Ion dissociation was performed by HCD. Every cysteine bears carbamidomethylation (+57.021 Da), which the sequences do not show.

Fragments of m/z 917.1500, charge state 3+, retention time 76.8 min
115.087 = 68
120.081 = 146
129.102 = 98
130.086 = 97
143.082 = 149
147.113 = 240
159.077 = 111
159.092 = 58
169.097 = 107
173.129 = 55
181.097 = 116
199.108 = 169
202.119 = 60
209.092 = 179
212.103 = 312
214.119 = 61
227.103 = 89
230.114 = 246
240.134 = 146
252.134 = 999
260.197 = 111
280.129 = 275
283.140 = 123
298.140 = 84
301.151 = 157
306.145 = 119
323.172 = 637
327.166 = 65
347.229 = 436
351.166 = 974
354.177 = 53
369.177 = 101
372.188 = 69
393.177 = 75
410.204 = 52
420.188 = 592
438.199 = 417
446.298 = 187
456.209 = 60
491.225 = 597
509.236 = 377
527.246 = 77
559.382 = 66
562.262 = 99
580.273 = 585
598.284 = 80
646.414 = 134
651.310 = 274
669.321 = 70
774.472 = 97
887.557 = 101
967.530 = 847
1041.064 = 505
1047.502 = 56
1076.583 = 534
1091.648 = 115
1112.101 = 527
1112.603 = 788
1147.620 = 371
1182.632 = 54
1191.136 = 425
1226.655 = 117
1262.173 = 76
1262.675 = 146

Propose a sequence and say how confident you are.
1) EPAASAAAFPSQRTSWGFLQSLVSIK | 99%

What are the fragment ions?
351.17: b(4)-H2O+; 967.53: y(17)++; 1112.60: y(20)++ 13C; 580.27: b(7)-H2O+; 1076.58: y(19)++; 1112.10: y(20)++; 1041.06: y(18)++; 347.23: y(3)+; 1191.14: y(22)++; 438.20: b(5)-H2O+; 509.24: b(6)-H2O+; 1147.62: y(21)++; 212.10: int(AAS-H2O); 280.13: b(3)-H2O+; 651.31: b(8)-H2O+; 230.11: int(AAS); 147.11: y(1)+; 446.30: y(4)+; 209.09: b(2)-H2O+; 199.11: a(2)+; 301.15: int(AASA); 143.08: int(AA); 1262.68: y(24)++ 13C; 240.13: int(PAA); 120.08: imm F; 646.41: y(6)+; 1226.66: y(23)++; 1091.65: y(10)+; 159.08: int(AS); 260.20: y(2)+; 169.10: int(PA); 369.18: b(4)+; 887.56: y(8)+; 129.10: y(1)-H2O+; 130.09: y(1)-NH3+; 774.47: y(7)+; 227.10: b(2)+; 298.14: b(3)+; 598.28: b(7)+; 527.25: b(6)+; 1262.17: y(24)++; 669.32: b(8)+; 115.09: int(AA-CO); 559.38: y(5)+; 327.17: int(PAAS); 214.12: int(AAA); 456.21: b(5)+; 159.09: imm W; 1182.63: y(22)-NH3++

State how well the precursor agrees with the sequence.
The expected m/z is 917.1484, making the error +1.7 ppm.